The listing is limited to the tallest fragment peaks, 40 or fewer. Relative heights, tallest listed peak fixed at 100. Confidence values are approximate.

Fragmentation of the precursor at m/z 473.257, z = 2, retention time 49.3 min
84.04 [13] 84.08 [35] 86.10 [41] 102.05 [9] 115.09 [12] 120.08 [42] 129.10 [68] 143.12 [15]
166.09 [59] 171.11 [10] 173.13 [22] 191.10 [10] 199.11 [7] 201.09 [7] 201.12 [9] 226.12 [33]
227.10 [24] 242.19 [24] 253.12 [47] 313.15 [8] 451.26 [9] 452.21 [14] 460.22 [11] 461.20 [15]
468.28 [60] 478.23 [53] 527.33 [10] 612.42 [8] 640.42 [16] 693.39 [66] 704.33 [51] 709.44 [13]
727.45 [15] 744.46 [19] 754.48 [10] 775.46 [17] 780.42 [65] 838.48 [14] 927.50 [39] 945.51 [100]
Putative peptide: KLPEPQSF 0.99
Mods: none
Calculated monoisotopic mass: 944.4967 Da
Share of listed intensity explained: 71%
Bonds covered: 4 of 7
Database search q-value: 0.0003
Source protein: Spartin (SPART, Q8N0X7)
Residues whose order the peaks leave open: K1-L2, P3-E4, P5-Q6
Ions assigned:
84.04 immonium E-H2O
84.08 immonium K-NH3
86.10 immonium L/I
102.05 immonium E
120.08 immonium F
166.09 y1
199.11 internal PE-CO
226.12 internal PQ
227.10 internal PE
242.19 b2
253.12 y2
313.15 internal PQS
451.26 b4-NH3
452.21 internal PEPQ
460.22 y4-H2O
461.20 y4-NH3
468.28 b4
478.23 y4
693.39 b6
704.33 y6
780.42 b7
945.51 precursor

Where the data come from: Sample species: Homo sapiens. Conditions of this sample: run type: fraction series; strain: SK-N-MC expressing HLA-A*02:01; material: cells; health: Ewing sarcoma; treatment: untreated; extract: HLA class I peptides (bb7.2 immunoprecipitation); fraction: 7. Which protease was used? None; the peptides were measured undigested. Tandem mass spectra were obtained on Orbitrap Fusion.